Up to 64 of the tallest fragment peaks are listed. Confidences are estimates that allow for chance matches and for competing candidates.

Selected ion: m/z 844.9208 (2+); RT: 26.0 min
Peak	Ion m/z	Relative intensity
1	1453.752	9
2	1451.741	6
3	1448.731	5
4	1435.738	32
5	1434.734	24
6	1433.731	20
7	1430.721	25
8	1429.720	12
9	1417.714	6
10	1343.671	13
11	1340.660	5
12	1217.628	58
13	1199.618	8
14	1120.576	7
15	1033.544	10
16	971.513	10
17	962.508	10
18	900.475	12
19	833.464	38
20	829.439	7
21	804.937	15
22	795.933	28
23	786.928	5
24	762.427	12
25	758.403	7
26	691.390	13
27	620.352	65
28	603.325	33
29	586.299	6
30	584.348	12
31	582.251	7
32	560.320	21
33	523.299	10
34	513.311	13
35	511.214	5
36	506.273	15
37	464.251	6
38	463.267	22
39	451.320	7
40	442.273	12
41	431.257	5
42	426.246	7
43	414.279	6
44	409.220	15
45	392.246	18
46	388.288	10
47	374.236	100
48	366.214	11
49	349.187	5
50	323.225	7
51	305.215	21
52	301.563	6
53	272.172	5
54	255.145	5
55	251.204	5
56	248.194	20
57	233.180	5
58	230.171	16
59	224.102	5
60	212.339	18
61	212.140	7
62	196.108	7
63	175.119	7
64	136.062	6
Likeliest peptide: (+304.21)-S(+79.97)PSAEAAAPPPGPR (0.99)
Modified residues: a TMTpro tag on the N-terminus and phosphorylation on S1 | Elemental formula: C64[13C]7H115N18[15N]2O25P | Theoretical neutral mass: 1687.8255 Da | Explained intensity: 43% | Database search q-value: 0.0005 | Protein match: G protein-regulated inducer of neurite outgrowth 1 (Gprin1, Q3UNH4) | Residues: 691-704 | Observed mass: 1687.827 Da | Stretches of unproven order: P11-G12
Assignments:
- y1 +R, 175.12
- y2 +P, 272.17
- y4 +PG, 426.25
- y5 +P, 523.30
- y6 +P, 620.35
- y7 +A, 691.39
- y8 +A, 762.43
- y9 +A, 833.46
- y10 +E, 962.51
- y11 +A, 1033.54
- y12 +S, 1120.58
- y13 +P, 1217.63
- y2-17, 255.15
- y4-17, 409.22
- y5-17, 506.27
- y6-17, 603.33
- y13-18, 1199.62
- b5-98, 758.40
- b6-98, 829.44
- b7-98, 900.48
- b8-98, 971.51
- prec-98^2, 795.93
- int(PPPG), 349.19
- intact tag, 305.22

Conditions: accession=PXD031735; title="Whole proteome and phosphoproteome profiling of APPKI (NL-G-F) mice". The sample originates from Mus musculus. Recorded for this sample: material: brain. The enzyme used for digestion was trypsin. Instrument and fragmentation method: Q Exactive HF, HCD.